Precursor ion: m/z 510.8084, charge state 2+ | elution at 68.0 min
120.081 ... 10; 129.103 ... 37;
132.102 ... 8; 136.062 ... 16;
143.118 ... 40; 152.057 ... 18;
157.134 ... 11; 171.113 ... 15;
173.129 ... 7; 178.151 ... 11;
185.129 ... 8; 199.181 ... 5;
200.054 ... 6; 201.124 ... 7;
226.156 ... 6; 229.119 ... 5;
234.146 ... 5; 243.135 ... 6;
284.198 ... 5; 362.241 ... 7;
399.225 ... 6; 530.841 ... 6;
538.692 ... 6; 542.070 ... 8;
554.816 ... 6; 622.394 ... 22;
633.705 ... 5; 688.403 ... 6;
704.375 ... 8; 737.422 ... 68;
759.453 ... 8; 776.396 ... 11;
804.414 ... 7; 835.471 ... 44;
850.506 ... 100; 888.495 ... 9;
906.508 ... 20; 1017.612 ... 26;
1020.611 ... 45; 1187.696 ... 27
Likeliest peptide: GLLDIFKSK
Probability correct: 0.99
Mods: none
Calculated monoisotopic mass: 1019.6015 Da
Intensity explained: 55%
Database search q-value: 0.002
Organism: Homo sapiens
Measured neutral mass: 1019.602 Da
Identified fragments:
* 120.081 = imm. F
* 129.103 = y1-H2O
* 143.118 = a2
* 171.113 = b2
* 201.124 = LD-CO internal
* 229.119 = LD internal
* 234.146 = y2
* 284.198 = b3
* 362.241 = y3
* 399.225 = b4
* 622.394 = y5
* 737.422 = y6
* 850.506 = y7
* 1020.611 = prec

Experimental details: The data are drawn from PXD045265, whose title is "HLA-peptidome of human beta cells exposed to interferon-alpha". The sample derives from Homo sapiens. Experimental condition: strain: ECN90 beta-cell line; material: pancreatic beta cells; treatment: interferon-alpha; fraction: odd HPLC fractions pool. Which protease was used? None; the peptides were measured undigested. The spectra were recorded on Q Exactive HF.